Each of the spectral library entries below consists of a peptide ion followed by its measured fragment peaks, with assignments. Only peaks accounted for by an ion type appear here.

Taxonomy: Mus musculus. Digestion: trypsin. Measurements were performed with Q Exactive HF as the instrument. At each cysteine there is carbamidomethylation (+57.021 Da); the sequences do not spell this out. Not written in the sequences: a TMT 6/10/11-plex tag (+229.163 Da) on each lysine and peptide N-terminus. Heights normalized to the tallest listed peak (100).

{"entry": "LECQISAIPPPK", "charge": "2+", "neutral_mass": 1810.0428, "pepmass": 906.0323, "mz_values": [167.118, 195.113, 230.170, 289.097, 315.259, 343.255, 376.276, 444.303, 472.297, 473.330, 552.372, 570.382, 604.333, 632.329, 649.424, 667.435, 732.393, 760.387, 845.477, 873.472, 932.512, 942.493, 960.504, 1003.546, 1013.531, 1031.541, 1116.632, 1144.624], "intensity_values": [4, 7, 84, 6, 14, 21, 63, 9, 29, 67, 5, 87, 10, 22, 4, 100, 20, 56, 9, 32, 5, 18, 53, 15, 27, 46, 5, 15], "label": ["internal PP-CO", "internal PP", "tag ion", "internal CQ", "a1", "b1", "y1", "a2", "b2", "y2", "y3-H2O", "y3", "a3", "b3", "y4-H2O", "y4", "a4", "b4", "a5", "b5", "a6", "b6-H2O", "b6", "a7", "b7-H2O", "b7", "a8", "b8"]}
Confidence: 0.99

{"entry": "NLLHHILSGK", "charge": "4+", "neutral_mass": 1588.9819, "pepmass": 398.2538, "mz_values": [110.072, 223.156, 230.170, 247.130, 251.150, 275.125, 316.218, 344.213, 354.224, 376.276, 422.754, 429.303, 433.298, 457.298, 502.319, 520.330, 542.387, 570.382, 615.404, 633.414, 679.446, 707.441, 746.501], "intensity_values": [100, 5, 21, 3, 2, 4, 3, 19, 3, 16, 7, 8, 21, 24, 3, 27, 3, 39, 1, 3, 12, 42, 1], "label": ["imm H", "internal LH-CO", "tag ion", "internal HH-CO", "internal LH", "internal HH", "a1", "b1", "b4 2+", "y1", "b5 2+", "a2", "y2", "b2", "y3-H2O", "y3", "a3", "b3", "y4-H2O", "y4", "a4", "b4", "y5"]}
Confidence: 0.99

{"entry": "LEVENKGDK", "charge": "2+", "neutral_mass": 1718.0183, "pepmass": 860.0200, "mz_values": [230.171, 315.260, 343.255, 376.276, 444.303, 472.298, 543.371, 548.325, 571.367, 672.384, 700.409, 1019.621, 1148.670, 1343.758, 1376.781], "intensity_values": [100, 10, 11, 50, 7, 24, 5, 7, 6, 5, 9, 5, 6, 11, 5], "label": ["tag ion", "a1", "b1", "y1", "a2", "b2", "a3", "y3", "b3", "b8 2+", "b4", "y5", "y6", "b8", "y8"]}
Confidence: 0.99

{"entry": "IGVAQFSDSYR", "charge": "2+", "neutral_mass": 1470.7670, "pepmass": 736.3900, "mz_values": [101.071, 112.087, 120.081, 136.076, 158.093, 175.119, 200.103, 223.108, 230.170, 251.103, 315.260, 321.156, 338.183, 343.254, 400.276, 425.215, 471.349, 499.345, 570.382, 670.446, 698.440, 973.438, 1047.567, 1129.529], "intensity_values": [5, 5, 18, 21, 11, 35, 8, 13, 100, 4, 20, 8, 6, 14, 21, 49, 12, 23, 18, 5, 20, 8, 8, 15], "label": ["imm Q", "imm R-NH3", "imm F", "imm Y", "y1-NH3", "y1", "internal AQ", "internal SY-CO", "tag ion", "internal SY", "a1", "y2-NH3", "y2", "b1", "b2", "y3", "a3", "b3", "b4", "a5", "b5", "y8", "b8", "y10"]}
Confidence: 0.99

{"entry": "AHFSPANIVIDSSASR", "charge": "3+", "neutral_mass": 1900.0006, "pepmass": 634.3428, "mz_values": [110.072, 112.087, 120.081, 141.102, 158.093, 169.097, 175.119, 230.170, 245.125, 273.213, 283.140, 293.171, 301.207, 327.682, 336.687, 385.213, 410.271, 420.732, 438.267, 477.754, 489.242, 507.253, 557.340, 585.335, 622.280, 644.373, 654.356, 672.368, 735.363, 834.432, 954.500], "intensity_values": [51, 10, 64, 17, 21, 25, 58, 92, 16, 12, 52, 11, 37, 37, 55, 36, 21, 30, 100, 27, 10, 87, 20, 42, 33, 15, 28, 84, 52, 44, 17], "label": ["imm H", "imm R-NH3", "imm F", "internal PA-CO", "y1-NH3", "internal PA", "y1", "tag ion", "y2-NH3", "a1", "internal PAN", "b3 2+", "b1", "b4-H2O 2+", "b4 2+", "b5 2+", "a2", "b6 2+", "b2", "b7 2+", "y5-H2O", "y5", "a3", "b3", "y6", "a4", "b4-H2O", "b4", "y7", "y8", "b7"]}
Confidence: 0.99